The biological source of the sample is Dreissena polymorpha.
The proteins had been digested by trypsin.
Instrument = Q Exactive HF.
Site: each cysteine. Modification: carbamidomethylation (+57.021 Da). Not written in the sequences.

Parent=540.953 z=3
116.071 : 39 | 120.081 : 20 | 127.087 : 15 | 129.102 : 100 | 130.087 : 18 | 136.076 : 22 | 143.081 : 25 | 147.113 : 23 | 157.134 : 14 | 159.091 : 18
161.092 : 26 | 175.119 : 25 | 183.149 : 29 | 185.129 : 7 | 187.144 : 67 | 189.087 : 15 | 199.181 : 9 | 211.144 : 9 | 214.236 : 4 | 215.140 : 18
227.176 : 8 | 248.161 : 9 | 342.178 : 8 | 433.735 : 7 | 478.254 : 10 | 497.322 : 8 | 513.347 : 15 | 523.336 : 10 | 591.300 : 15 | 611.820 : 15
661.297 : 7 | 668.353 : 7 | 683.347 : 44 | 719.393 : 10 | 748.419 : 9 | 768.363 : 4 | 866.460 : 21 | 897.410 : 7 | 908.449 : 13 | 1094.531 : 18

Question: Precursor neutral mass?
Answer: In daltons, 1619.837, from (m/z − 1.00728) × 3.

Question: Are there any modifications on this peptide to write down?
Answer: No.

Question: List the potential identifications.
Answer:
1. STPIKWCSGKDLTK (0.99)

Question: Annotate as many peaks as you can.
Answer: y2-NH3²⁺ = 116.071, y1-H2O = 129.102, y1-NH3 = 130.087, y1 = 147.113, immonium W = 159.091, a2 = 161.092, b2 = 189.087, y2 = 248.161, y10²⁺ = 611.820, y11²⁺ = 668.353, y7 = 748.419, y8 = 908.449, y9 = 1094.531

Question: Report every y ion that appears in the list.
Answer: y1, y2, y7, y8, y9, y10 and y11.

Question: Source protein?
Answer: SET protein (DPMN_149812, A0A9D4FEH6), residues 130 to 143.